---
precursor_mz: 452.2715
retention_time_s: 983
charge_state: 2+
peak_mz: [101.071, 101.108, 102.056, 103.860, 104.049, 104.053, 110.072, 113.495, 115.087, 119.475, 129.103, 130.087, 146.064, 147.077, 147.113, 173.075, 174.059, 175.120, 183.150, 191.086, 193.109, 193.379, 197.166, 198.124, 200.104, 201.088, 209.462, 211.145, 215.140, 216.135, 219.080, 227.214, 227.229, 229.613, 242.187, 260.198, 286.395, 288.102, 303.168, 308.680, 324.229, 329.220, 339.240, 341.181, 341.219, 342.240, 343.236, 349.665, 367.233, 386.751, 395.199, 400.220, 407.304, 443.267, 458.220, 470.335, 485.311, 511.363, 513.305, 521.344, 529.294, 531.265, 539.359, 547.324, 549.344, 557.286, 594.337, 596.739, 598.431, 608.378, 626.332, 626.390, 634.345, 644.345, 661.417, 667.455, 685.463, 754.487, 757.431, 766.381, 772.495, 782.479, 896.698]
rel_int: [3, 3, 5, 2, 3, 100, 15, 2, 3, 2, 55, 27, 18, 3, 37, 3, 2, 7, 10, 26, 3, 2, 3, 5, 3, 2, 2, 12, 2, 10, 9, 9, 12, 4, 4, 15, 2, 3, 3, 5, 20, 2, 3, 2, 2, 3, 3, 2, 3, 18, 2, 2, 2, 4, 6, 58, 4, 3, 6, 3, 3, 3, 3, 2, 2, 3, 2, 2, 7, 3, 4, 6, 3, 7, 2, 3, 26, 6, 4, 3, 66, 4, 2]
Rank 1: MSSKPILK
Certainty: 99%
Mass error: +2.8 ppm | Explained intensity: 74% | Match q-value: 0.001 | From protein: Nucleoporin p58/p45 isoform X1 (nup58, A0AC58IQ05) | Measured neutral mass: 902.528 Da | Residues whose order the peaks leave open: none
Peak identities: 101.108 [immonium K] | 104.053 [immonium M] | 129.103 [y1-H2O+] | 130.087 [y1-NH3+] | 147.113 [y1+] | 183.150 [internal PI-CO] | 191.086 [a2+] | 198.124 [internal SK-H2O] | 211.145 [internal PI] | 216.135 [internal SK] | 219.080 [b2+] | 242.187 [y2-H2O+] | 260.198 [y2+] | 288.102 [b3-H2O+] | 303.168 [internal SSK] | 324.229 [internal PIL] | 339.240 [internal KPI] | 343.236 [y6++] | 386.751 [y7++] | 400.220 [internal SSKP] | 443.267 [precursor-H2O++] | 470.335 [y4+] | 531.265 [b5+] | 598.431 [y5+] | 626.332 [b6-H2O+] | 644.345 [b6+] | 667.455 [y6-H2O+] | 685.463 [y6+] | 754.487 [y7-H2O+] | 757.431 [b7+] | 772.495 [y7+]

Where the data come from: The specimen is from Danio rerio. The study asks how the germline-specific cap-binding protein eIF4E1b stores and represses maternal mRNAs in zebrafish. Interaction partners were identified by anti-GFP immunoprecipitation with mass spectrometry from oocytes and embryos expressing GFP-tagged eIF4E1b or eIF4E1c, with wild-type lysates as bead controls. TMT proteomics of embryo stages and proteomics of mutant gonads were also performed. The peptides result from digestion with trypsin. The spectra were recorded with HCD fragmentation.